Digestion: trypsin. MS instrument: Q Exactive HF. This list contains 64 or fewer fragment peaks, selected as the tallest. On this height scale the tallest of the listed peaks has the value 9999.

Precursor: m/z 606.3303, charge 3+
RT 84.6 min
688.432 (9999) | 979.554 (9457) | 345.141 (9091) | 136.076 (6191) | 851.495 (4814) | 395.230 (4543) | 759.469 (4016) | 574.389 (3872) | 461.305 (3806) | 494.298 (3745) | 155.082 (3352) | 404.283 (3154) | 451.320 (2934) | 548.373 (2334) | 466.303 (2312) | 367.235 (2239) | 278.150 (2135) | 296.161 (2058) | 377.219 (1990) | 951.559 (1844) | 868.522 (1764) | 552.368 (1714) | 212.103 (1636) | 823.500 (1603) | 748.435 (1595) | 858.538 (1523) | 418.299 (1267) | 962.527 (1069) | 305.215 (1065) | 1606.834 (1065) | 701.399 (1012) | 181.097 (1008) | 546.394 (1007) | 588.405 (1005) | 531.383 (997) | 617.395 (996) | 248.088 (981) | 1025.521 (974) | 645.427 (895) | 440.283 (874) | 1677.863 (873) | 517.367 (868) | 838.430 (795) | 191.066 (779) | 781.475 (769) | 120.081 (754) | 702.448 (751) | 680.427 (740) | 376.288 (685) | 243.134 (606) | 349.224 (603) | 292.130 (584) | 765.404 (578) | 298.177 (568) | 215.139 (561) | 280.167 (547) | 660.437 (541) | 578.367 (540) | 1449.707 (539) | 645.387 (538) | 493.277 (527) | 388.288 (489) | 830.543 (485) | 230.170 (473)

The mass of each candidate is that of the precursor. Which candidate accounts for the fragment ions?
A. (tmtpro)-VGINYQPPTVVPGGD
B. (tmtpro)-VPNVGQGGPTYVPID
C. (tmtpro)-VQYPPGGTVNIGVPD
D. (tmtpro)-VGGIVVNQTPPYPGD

Option A: (tmtpro)-VGINYQPPTVVPGGD. Matched b and y ions per candidate: 10 for A, 1 for B, 2 for C and 3 for D.

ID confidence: 0.99
Assigned peaks: y2 (191.066), y3 (248.088), y4 (345.141), y9 (838.430), b1 (404.283), b2 (461.305), b3 (574.389), b4 (688.432), b5 (851.495), b6 (979.554), b6-17 (962.527), a1 (376.288), a3 (546.394), a4 (660.437), a5 (823.500), a6 (951.559), internal PG (155.082), internal PGG (212.103), internal PPT-18 (278.150), internal PTV-18 (280.167), internal YQ (292.130), internal PPT (296.161), internal PTV (298.177), internal PPTV (395.230), internal PPTVV (494.298), imm Y (136.076), whole tag (305.215)